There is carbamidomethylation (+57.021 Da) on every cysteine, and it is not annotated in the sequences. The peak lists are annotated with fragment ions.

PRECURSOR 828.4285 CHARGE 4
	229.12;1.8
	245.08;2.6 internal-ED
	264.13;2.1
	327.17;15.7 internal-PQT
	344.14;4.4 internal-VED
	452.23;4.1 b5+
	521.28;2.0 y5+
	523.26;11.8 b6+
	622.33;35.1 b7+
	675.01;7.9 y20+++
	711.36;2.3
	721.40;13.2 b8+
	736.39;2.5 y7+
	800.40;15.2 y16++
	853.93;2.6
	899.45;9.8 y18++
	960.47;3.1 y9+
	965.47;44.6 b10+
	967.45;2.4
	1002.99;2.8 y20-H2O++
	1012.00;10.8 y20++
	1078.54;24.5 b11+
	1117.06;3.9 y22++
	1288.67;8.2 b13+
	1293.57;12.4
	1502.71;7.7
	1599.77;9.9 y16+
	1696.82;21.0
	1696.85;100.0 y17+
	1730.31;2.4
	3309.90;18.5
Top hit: THAAAAVVEDIPLPQTPPPSSVATSHNTTATTK [high]
Calculated monoisotopic mass: 3309.6841 Da | Intensity explained: 82% | Bonds covered: 13 of 32 | Organism: Verticillium dahliae | Precursor neutral mass: 3309.685 Da | Termini: one end was not made by the enzyme | Order not fixed by the main ion series: T1-A5, E9-D10, P12-L13, P14-Q15, P18-T24, S25-H26, N27-T28, T29-K33

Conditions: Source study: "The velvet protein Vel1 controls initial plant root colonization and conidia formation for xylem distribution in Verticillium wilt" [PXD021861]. Sampled organism(s): Verticillium dahliae JR2. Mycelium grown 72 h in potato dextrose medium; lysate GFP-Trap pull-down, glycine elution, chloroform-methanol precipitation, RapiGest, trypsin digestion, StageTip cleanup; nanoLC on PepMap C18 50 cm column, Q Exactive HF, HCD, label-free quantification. Recorded for this sample: strain: JR2; material: mycelium; medium: potato dextrose medium; time: 72 h growth; extract: GFP-Trap affinity pull-down. Digestion enzyme: trypsin. Instrument: Q Exactive HF. These are deconvoluted peaks, so an ion of higher charge, the precursor included, can appear at its 1+ m/z.